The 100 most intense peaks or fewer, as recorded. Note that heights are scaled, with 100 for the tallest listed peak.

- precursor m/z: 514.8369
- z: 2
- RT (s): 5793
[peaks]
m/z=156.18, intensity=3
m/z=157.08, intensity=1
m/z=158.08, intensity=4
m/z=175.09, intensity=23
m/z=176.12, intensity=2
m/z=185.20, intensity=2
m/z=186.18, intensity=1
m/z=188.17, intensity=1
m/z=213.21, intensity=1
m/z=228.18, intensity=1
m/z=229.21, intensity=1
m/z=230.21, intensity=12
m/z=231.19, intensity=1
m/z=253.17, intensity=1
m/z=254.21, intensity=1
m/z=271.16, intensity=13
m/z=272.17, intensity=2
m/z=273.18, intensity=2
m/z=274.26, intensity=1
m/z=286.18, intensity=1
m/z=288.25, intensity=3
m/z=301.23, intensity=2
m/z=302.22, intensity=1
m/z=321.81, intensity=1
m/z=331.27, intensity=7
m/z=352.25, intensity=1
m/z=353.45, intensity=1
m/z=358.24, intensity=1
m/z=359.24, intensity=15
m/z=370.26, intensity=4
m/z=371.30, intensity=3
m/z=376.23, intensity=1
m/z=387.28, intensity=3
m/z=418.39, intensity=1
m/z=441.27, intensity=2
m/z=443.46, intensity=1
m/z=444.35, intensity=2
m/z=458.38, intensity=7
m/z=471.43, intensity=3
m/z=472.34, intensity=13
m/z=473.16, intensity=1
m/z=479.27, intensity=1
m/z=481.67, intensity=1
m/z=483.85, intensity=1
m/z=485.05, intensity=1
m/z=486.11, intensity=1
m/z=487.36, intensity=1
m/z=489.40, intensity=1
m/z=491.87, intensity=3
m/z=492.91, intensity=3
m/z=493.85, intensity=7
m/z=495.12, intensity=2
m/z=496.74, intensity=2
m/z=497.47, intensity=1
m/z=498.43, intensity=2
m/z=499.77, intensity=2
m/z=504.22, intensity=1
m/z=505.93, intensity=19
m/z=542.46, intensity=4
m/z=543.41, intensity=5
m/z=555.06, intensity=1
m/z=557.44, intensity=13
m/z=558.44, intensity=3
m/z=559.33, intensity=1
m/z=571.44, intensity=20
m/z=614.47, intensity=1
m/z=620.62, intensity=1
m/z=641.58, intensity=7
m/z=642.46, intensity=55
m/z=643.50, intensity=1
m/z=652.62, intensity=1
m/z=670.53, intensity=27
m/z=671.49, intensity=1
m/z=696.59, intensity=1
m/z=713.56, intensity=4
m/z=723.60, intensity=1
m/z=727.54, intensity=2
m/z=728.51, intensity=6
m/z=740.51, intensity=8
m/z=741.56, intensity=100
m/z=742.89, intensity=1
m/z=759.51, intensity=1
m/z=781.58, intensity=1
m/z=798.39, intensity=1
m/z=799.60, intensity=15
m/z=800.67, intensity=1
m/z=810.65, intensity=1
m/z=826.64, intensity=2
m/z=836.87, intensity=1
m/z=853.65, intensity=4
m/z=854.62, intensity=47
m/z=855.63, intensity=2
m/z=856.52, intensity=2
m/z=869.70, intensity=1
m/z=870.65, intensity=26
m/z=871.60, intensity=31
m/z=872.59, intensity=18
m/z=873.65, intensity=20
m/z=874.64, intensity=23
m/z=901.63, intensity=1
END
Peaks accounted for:
y1 175.09
y2 288.25
y3 387.28
y4 458.38
y5 557.44
y6 670.53
b1 359.24
b2 472.34
b3 571.44
b4 642.46
b5 741.56
b6 854.62
y1-NH3 158.08
y2-NH3 271.16
y3-NH3 370.26
a1 331.27
a3 543.41
a5 713.56
a6 826.64
prec-H2O++ 505.93
b2 M+1 473.16
y5 M+1 558.44
b4 M+1 643.50
y6 M+1 671.49
b6 M+1 855.63
Peptide: [+229.1629]-ELVAVLR - firm
Elemental formula: C44[13C]4H86N11[15N]O12; Precursor mass error: -0.0 ppm; Intensity explained: 60%; Bonds covered: 6 of 6; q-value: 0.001; Source protein: Polyamine-modulated factor 1 (PMF1, Q6P1K2); Residues: 196-202; Protein's organism: Homo sapiens; Observed mass: 1027.659 Da; Order taken from the database: none

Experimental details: The biological material was derived from Homo sapiens. Sample conditions: run type: fraction series; strain: Jurkat; material: cells; health: T-cell acute lymphoblastic leukemia cell line; time: 4 hours; tmt channels: vehicle (DMSO) x3, ALV1 1 µM, ALV2 1 µM; fraction: 21. The proteins underwent trypsin digestion. Mass spectrometer Orbitrap Fusion Lumos, fragmentation CID. Fragment masses are of low resolution, good to about 0.5 m/z.